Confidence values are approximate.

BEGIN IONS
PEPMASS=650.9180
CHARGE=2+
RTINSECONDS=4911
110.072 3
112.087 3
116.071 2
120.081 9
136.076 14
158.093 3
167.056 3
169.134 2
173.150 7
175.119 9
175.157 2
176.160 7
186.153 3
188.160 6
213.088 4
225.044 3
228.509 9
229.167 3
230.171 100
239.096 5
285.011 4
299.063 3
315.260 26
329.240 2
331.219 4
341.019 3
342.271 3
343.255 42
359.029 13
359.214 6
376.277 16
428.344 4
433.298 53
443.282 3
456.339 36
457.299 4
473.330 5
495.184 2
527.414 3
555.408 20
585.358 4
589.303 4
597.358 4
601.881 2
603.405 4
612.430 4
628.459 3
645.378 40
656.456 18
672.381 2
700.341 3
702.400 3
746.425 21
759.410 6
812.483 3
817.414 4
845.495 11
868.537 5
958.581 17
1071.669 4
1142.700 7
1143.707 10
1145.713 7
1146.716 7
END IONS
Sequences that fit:
#1 [TMT6plex]-ILVTPDGK[TMT6plex] (0.99)
Modifications: a TMT 6/10/11-plex tag on the N-terminus and a TMT 6/10/11-plex tag on K8 | Elemental formula: C54[13C]8H107N11[15N]2O16 | Theoretical neutral mass: 1299.8168 Da | Bond coverage: 6 of 7 | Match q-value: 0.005 | From protein: Isocitrate dehydrogenase [NADP], mitochondrial (IDP1, P21954) | Residues: 311-318 | Cleavage: one end was not made by the enzyme | Order taken from the database: P5-D6
Annotated peaks:
213.088 → int. PD
230.171 → cleaved tag
315.260 → a1
343.255 → b1
376.277 → y1
428.344 → a2
433.298 → y2
456.339 → b2
527.414 → a3
555.408 → b3
628.459 → a4
645.378 → y4
656.456 → b4
746.425 → y5
845.495 → y6
868.537 → b6
958.581 → y7

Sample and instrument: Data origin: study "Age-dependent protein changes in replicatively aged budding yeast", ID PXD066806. Species sampled: Saccharomyces cerevisiae. Sample conditions: strain: BY4743 (diploid); material: isolated nuclei. Cleaved with trypsin. Acquired on Q Exactive.